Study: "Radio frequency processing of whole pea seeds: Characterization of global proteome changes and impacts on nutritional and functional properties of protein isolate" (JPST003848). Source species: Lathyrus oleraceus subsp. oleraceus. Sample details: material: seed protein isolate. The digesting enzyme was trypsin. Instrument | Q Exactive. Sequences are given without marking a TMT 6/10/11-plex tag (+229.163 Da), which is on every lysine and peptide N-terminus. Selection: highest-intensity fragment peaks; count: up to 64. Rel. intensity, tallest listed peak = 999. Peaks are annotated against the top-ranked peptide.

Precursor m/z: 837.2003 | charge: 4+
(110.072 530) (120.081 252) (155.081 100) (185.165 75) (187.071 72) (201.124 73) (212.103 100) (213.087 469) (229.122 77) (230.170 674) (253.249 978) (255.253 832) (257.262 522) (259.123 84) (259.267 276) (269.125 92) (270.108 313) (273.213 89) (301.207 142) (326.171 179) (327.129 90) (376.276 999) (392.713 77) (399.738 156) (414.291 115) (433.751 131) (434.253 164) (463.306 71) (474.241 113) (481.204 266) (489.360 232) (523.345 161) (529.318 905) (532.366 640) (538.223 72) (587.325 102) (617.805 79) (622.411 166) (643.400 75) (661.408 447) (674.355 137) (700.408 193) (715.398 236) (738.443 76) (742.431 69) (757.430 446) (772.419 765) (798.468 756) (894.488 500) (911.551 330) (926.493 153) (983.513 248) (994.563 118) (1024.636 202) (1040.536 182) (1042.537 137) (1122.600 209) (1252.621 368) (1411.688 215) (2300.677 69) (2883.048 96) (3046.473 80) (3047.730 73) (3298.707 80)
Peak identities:
- 376.276: y1
- 532.366: y3
- 661.408: y4
- 798.468: y5
- 399.738: y5^2+
- 911.551: y6
- 1024.636: y7
- 301.207: b1
- 414.291: b2
- 529.318: b3
- 715.398: b4
- 772.419: b5
- 926.493: b7
- 983.513: b8
- 1040.536: b9
- 1252.621: b11
- 643.400: y4-18
- 273.213: a1
- 155.081: GP internal
- 187.071: DA internal
- 212.103: GPG internal
- 213.087: PD internal
- 269.125: GPGG internal
- 270.108: GPD internal
- 326.171: PDL internal
- 327.129: GGPD internal
- 481.204: PGGGPD internal
- 110.072: Imm-H
- 230.170: cleaved tag
Top candidate: ALDWGPGGGPDLIVDDGGDATLLIHEGVK
How sure: 99%
Modified residues: only the fixed ones
Formula: C144[13C]8H239N35[15N]2O47
Precursor error: +1.9 ppm
Share of listed intensity explained: 58%
Backbone bonds with an ion: 15 of 28
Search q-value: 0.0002
Protein: Adenosylhomocysteinase (KIW84_071912, A0A9D4VK01)
Position in protein: 124-152
Organism: Pisum sativum
Observed mass: 3344.772 Da